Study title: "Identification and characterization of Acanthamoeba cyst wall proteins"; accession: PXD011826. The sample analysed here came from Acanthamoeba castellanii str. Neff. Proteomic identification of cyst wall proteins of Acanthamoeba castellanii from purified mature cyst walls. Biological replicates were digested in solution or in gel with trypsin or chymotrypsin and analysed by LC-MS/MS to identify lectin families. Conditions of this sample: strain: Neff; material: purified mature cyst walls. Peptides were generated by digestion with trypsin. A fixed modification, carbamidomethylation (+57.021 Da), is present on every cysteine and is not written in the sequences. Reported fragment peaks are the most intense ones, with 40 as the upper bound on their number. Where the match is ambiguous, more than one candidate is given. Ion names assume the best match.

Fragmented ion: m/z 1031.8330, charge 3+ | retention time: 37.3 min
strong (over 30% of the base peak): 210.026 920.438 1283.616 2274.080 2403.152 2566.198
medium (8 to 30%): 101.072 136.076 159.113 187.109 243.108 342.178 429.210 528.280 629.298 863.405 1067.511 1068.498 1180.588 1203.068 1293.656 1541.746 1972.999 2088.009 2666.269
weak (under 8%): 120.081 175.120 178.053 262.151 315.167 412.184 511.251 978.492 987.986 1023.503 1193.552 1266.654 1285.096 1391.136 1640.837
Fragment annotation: 175.12 (y1 +R), 262.15 (y2 +S), 629.30 (y5 +THE), 863.41 (y7 +PH), 920.44 (y8 +G), 1067.51 (y9 +F), 1180.59 (y10 +L), 1293.66 (y11 +L), 1640.84 (y14 +VTF), 1973.00 (y17 +QGF), 2088.01 (y18 +D), 2274.08 (y20 +GE), 2403.15 (y21 +E), 187.11 (b2 +SV), 315.17 (b3 +Q), 429.21 (b4 +N), 528.28 (b5 +V), 2566.20 (b23), 1283.62 (b23++), 978.49 (y17-NH3++), 1193.55 (y21-NH3++), 412.18 (b4-NH3), 511.25 (b5-NH3), 159.11 (a2), 243.11 (internal QN), 342.18 (internal VQN), 101.07 (Q immonium), 120.08 (F immonium), 136.08 (Y immonium)
Suggested sequence: SVQNVYEGEDQGFVTFLLFGPHTHESR
Match confidence: confident
Competing matches: -
PTMs: none | Bond coverage: 18 of 26 | Taxon: Acanthamoeba castellanii | Neutral mass: 3092.477 Da